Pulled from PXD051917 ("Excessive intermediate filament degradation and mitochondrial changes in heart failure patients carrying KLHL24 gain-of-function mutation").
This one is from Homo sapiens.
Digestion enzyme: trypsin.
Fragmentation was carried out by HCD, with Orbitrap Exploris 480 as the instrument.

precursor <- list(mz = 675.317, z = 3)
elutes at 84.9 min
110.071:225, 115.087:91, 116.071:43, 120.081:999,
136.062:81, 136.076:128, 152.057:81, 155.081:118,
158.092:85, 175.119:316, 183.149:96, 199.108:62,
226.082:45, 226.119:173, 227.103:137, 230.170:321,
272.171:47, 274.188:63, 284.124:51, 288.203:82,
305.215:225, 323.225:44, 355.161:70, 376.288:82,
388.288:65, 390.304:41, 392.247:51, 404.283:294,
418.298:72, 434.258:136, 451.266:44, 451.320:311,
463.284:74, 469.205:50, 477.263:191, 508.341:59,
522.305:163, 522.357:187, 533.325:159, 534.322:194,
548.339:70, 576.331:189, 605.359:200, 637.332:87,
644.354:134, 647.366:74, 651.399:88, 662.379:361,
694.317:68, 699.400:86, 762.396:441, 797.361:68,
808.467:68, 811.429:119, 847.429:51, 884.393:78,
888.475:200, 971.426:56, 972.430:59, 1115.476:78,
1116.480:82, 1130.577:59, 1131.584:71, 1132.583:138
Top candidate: [+304.2071]-VENDFGSSSC[+57.0215]DAYLR
Confidence in the match: 99%
Formula: C79[13C]7H131N21[15N]2O31S
Calculated monoisotopic mass: 2022.9278 Da
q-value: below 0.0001
Protein: Titin (TTN, Q8WZ42)
Protein positions: 6142-6156
Taxon: Homo sapiens
Neutral mass: 2022.929 Da
Fragment matches:
m/z 175.119: y_1
m/z 288.203: y_2
m/z 451.266: y_3
m/z 522.305: y_4
m/z 637.332: y_5
m/z 797.361: y_6
m/z 884.393: y_7
m/z 971.426: y_8
m/z 1115.476: y_10
m/z 404.283: b_1
m/z 533.325: b_2
m/z 647.366: b_3
m/z 762.396: b_4
m/z 158.092: y_1-NH3
m/z 376.288: a_1
m/z 120.081: Imm-F
m/z 136.076: Imm-Y
m/z 305.215: tag ion
m/z 972.430: y_8 13C
m/z 1116.480: y_10 13C